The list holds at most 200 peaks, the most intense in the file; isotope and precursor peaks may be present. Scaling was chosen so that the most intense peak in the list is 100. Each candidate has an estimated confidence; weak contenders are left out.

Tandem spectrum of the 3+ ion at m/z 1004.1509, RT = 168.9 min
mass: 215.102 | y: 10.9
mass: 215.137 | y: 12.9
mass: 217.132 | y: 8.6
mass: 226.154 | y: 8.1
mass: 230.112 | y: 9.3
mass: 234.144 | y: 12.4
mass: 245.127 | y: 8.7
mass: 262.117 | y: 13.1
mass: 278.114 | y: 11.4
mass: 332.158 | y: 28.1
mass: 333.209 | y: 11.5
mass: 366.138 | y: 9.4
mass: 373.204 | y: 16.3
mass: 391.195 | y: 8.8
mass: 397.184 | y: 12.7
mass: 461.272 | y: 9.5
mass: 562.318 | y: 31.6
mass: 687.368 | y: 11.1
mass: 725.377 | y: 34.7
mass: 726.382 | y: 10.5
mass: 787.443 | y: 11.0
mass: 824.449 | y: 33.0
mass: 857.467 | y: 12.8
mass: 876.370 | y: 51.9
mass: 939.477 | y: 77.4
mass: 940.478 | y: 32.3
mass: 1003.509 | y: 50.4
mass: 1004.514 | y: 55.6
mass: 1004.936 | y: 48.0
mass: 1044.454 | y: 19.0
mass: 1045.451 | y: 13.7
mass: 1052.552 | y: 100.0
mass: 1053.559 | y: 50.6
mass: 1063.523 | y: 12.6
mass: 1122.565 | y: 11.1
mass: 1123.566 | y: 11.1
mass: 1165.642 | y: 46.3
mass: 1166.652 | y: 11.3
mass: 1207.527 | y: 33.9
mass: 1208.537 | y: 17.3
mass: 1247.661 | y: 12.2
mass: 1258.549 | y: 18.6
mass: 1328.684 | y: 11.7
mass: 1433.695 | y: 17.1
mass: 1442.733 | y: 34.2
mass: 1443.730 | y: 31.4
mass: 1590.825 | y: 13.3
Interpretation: DVPFSLNSDDPAYFGGYILDVYTQVSK
Est. probability: 99%
Chemical formula: C139H200N30O45
Calculated mass: 3009.4284 Da
Matched intensity: 59%
Backbone bonds with an ion: 13 of 26
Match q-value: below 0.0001
Measured neutral mass: 3009.431 Da
Residues the ladder does not order: D1-V2, P3-A12, Y13-F14, S26-K27
Annotated peaks: 215.102 (b2), 217.132 (int PF-CO), 230.112 (int TQ), 234.144 (y2), 245.127 (int PF), 262.117 (int FGG), 278.114 (int GGY), 332.158 (int PFS), 333.209 (y3), 391.195 (int GGYI), 461.272 (y4), 562.318 (y5), 725.377 (y6), 726.382 (y6 13C), 824.449 (y7), 939.477 (y8), 940.478 (y8 13C), 1052.552 (y9), 1053.559 (y9 13C), 1165.642 (y10), 1166.652 (y10 13C), 1258.549 (b12), 1328.684 (y11), 1442.733 (y13), 1443.730 (y13 13C)

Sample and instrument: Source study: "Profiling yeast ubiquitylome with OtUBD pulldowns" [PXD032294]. In terms of species, the sample is from Saccharomyces cerevisiae. Experimental condition: material: whole cell lysate, affinity pulldown eluate; medium: YPD; time: mid-exponential phase. Proteolysis was carried out with trypsin. Instrument | Q Exactive.